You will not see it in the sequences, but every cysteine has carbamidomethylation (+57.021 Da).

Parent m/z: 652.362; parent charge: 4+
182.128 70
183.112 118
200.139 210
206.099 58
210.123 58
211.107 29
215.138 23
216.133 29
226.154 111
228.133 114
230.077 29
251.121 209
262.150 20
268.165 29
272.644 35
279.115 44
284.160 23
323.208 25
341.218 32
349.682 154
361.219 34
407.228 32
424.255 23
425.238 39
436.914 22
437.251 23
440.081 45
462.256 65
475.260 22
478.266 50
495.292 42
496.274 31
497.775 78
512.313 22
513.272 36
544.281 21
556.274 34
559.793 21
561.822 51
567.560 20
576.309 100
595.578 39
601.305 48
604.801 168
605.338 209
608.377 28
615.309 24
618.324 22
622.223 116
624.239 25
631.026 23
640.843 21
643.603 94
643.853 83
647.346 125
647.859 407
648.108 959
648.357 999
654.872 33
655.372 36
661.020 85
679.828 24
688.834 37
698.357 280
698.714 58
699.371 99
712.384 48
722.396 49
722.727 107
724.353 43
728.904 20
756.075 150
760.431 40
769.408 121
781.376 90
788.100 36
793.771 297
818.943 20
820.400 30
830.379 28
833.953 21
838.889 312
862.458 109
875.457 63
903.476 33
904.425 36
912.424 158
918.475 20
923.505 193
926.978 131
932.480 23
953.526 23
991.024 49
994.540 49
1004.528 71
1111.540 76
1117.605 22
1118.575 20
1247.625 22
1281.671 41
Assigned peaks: {"200.139": "a2", "210.123": "b2-H2O", "211.107": "b2-NH3", "215.138": "int. LT", "216.133": "int. SK", "226.154": "int. PK", "228.133": "b2", "230.077": "int. ND", "272.644": "y5 2+", "323.208": "b3-H2O", "341.218": "b3", "349.682": "y7 2+", "424.255": "b4-H2O", "425.238": "b4-NH3", "436.914": "y13 3+", "437.251": "y13 3+ 13C", "462.256": "y9 2+", "475.260": "y14 3+", "495.292": "b5-H2O", "496.274": "b5-NH3", "497.775": "y10 2+", "513.272": "y15 3+", "544.281": "y5", "561.822": "y11 2+", "595.578": "y23 4+", "601.305": "y6", "605.338": "y12 2+", "608.377": "b6-H2O", "618.324": "y18 3+", "640.843": "b12-H2O 2+", "647.859": "precursor-H2O 4+", "648.108": "precursor-NH3 4+", "648.357": "precursor-NH3 4+ 13C", "654.872": "y13 2+", "655.372": "y13 2+ 13C", "661.020": "y19 3+", "698.357": "y7", "698.714": "y20 3+", "712.384": "y14 2+", "722.396": "y21 3+", "722.727": "y21 3+ 13C", "756.075": "y22 3+", "769.408": "y15 2+", "793.771": "y23 3+", "818.943": "y16 2+", "833.953": "b16-NH3 2+", "862.458": "y17 2+", "923.505": "y9", "926.978": "y18 2+", "953.526": "b9-NH3", "991.024": "y19 2+", "994.540": "y10", "1281.671": "b12-NH3"}
Proposed peptide: QVLTALKESVNDVSKAPKPGPQSGR
P(correct): 0.99
Lower-ranked matches: none found
Modifications: none
Formula: C112H192N34O37
Bond coverage: 18 of 24
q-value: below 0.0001
Species: Chaetomium thermophilum
Neutral mass: 2605.419 Da
Order not shown by the fragments: Q1-V2, P17-K18, P21-R25

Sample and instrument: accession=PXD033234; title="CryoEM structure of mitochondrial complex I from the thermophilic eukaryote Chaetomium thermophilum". Biological source: Thermochaetoides thermophila. Conditions of this sample: material: purified mitochondrial complex I. Proteins were cut into peptides with trypsin. Instrument: Orbitrap Fusion Lumos; fragmentation: HCD.